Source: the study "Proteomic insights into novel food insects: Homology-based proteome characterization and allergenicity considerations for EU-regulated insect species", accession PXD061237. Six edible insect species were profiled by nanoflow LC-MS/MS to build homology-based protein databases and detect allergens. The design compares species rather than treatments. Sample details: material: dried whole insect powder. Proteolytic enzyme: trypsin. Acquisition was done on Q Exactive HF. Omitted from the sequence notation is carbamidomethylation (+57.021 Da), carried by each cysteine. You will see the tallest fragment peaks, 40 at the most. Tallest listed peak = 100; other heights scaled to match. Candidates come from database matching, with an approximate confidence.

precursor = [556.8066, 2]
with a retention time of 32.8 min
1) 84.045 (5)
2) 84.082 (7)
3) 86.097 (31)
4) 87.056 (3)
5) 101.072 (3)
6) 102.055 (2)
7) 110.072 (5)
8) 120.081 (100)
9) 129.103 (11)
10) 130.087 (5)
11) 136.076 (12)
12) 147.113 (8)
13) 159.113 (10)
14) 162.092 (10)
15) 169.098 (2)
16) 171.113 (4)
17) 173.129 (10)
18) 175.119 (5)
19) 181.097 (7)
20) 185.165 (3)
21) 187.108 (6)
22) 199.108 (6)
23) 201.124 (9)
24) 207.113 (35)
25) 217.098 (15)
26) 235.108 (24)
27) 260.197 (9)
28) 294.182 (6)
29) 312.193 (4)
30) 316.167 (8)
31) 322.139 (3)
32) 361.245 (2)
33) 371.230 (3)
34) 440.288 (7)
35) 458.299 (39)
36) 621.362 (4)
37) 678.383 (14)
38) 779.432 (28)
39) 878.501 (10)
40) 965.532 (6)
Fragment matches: [(147.113, "y1 +K"), (260.197, "y2 +L"), (361.245, "y3 +T"), (458.299, "y4 +P"), (621.362, "y5 +Y"), (678.383, "y6 +G"), (779.432, "y7 +T"), (878.501, "y8 +V"), (965.532, "y9 +S"), (235.108, "b2 +FS"), (129.103, "y1-H2O"), (130.087, "y1-NH3"), (440.288, "y4-H2O"), (217.098, "b2-H2O"), (316.167, "b3-H2O"), (207.113, "a2"), (159.113, "int. SV-CO"), (169.098, "int. SV-H2O"), (171.113, "int. PT-CO"), (173.129, "int. VT-CO"), (181.097, "int. PT-H2O"), (187.108, "int. SV"), (199.108, "int. PT"), (201.124, "int. VT"), (294.182, "int. PTL-H2O"), (312.193, "int. PTL"), (322.139, "int. TGY"), (84.082, "immonium K-NH3"), (86.097, "immonium L/I"), (120.081, "immonium F"), (136.076, "immonium Y")]
Best hit: FSVTGYPTLK
Probability correct: 99%
Formula: C53H81N11O15
Share of listed intensity explained: 92%
Backbone bonds with an ion: 9 of 9
Protein match: Protein disulfide-isomerase (A0A1V0QBC3)
Protein positions: 183-192
Measured neutral mass: 1111.599 Da
Residues the ladder does not order: none